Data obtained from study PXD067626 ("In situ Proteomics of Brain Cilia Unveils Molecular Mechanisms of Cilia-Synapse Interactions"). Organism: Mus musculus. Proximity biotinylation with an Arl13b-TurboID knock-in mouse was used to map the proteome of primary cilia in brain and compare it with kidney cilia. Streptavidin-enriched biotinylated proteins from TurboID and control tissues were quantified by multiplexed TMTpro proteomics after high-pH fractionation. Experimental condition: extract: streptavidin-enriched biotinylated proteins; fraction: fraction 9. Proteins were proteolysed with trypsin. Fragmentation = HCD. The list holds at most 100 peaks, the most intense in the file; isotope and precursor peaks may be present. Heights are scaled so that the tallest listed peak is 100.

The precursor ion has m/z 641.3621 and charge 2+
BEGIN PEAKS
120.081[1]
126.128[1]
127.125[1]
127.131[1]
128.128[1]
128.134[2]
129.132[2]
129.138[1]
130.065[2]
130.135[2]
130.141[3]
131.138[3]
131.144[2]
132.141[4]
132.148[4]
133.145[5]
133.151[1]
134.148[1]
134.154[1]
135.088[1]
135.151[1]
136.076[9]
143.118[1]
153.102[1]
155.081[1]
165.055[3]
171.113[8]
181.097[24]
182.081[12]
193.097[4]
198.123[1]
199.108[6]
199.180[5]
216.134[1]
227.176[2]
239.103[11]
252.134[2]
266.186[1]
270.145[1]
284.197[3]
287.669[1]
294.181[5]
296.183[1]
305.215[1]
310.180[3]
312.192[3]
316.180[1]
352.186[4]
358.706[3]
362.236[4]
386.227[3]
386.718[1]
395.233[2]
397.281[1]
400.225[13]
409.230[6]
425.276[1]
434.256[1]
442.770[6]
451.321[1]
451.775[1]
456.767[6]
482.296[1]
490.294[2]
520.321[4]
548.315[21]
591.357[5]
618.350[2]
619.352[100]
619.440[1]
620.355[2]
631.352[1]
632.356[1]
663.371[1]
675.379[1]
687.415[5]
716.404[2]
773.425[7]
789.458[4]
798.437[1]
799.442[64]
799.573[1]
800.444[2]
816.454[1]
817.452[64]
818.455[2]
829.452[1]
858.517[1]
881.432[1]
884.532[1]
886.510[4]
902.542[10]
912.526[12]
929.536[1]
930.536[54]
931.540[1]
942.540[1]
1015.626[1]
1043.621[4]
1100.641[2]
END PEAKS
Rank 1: (tmtpro)-GWAPTLIGY
Match confidence: 0.99
Elemental formula: C56[13C]7H93N11[15N]2O15; Share of listed intensity explained: 84%; Cleavages seen: 8 of 8; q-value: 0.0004; Protein match: Solute carrier family 25 member 3 (Slc25a3, Q8VEM8); Species: Mus musculus; Specificity: one end was not made by the enzyme
Fragment matches: 619.352: b3; 799.442: b5-H2O; 817.452: b5; 930.536: b6; 181.097: int. PT-H2O; 548.315: b2; 182.081: y1; 912.526: b6-H2O; 239.103: y2; 902.542: a6; 136.076: immonium Y; 171.113: int. IG; 199.108: int. PT; 294.181: int. PTL-H2O; 133.145: tag reporter; 591.357: a3; 199.180: int. LI-CO; 362.236: b1; 789.458: a5; 132.141: tag reporter; 1043.621: b7; 132.148: tag reporter; 520.321: a2; 352.186: y3; 312.192: int. PTL; 131.138: tag reporter; 130.141: tag reporter; 284.197: int. LIG; 131.144: tag reporter; 252.134: int. APT-H2O; 1100.641: b8; 620.355: b3 isotope; 227.176: int. LI; 818.455: b5 isotope; 129.132: tag reporter; 716.404: b4; 130.135: tag reporter; 128.134: tag reporter; 800.444: b5-H2O isotope; 931.540: b6 isotope; 663.371: y6; 128.128: tag reporter; 632.356: prec-H2O++; 127.131: tag reporter; 133.151: tag reporter; 135.151: tag reporter; 134.154: tag reporter; 143.118: int. IG-CO; 129.138: tag reporter; 425.276: int. PTLI; 127.125: tag reporter; 134.148: tag reporter; 305.215: tag ion; 270.145: int. APT; 126.128: tag reporter; 482.296: int. PTLIG; 1015.626: a7